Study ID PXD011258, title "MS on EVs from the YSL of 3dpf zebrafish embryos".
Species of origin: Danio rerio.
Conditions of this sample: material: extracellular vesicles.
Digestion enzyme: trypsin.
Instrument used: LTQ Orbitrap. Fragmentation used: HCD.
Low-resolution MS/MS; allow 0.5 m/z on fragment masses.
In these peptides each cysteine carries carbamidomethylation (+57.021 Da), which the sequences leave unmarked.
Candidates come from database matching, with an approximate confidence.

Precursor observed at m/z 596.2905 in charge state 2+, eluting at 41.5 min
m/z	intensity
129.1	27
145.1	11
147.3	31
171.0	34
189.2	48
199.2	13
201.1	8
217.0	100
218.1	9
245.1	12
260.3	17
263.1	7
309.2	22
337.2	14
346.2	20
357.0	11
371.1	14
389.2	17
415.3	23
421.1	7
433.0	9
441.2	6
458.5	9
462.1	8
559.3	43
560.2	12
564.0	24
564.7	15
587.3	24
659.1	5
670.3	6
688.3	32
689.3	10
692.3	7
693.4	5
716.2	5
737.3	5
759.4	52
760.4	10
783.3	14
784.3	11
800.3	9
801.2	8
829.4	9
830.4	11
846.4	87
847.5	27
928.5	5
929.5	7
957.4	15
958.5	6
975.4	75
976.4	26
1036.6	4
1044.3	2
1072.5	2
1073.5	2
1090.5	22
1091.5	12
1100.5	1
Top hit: TDESAEGIELK
Probability: 0.99
Modified residues: none | Chemical formula: C49H82N12O22 | Precursor mass error: -0.2 ppm | Matched intensity: 70% | Backbone bonds with an ion: 9 of 10 | Source protein: Large neutral amino acids transporter small subunit 2 (slc7a8a, E7EXU6) | Residues: 502-512 | Residues the ladder does not order: G7-I8
Peak annotations:
129.1	y1-18
147.3	y1
189.2	a2
199.2	b2-18
217.0	b2
260.3	y2
346.2	b3
371.1	y3-18 or y7-18^2+
389.2	y3
433.0	b4
559.3	y5
560.2	y5 13C
587.3	p-18^2+
670.3	y6-18
688.3	y6
689.3	y6 13C
759.4	y7
760.4	y7 13C
829.4	y8-17
846.4	y8
847.5	y8 13C
957.4	y9-18
975.4	y9
976.4	y9 13C
1072.5	y10-18
1073.5	y10-17
1090.5	y10
1091.5	y10 13C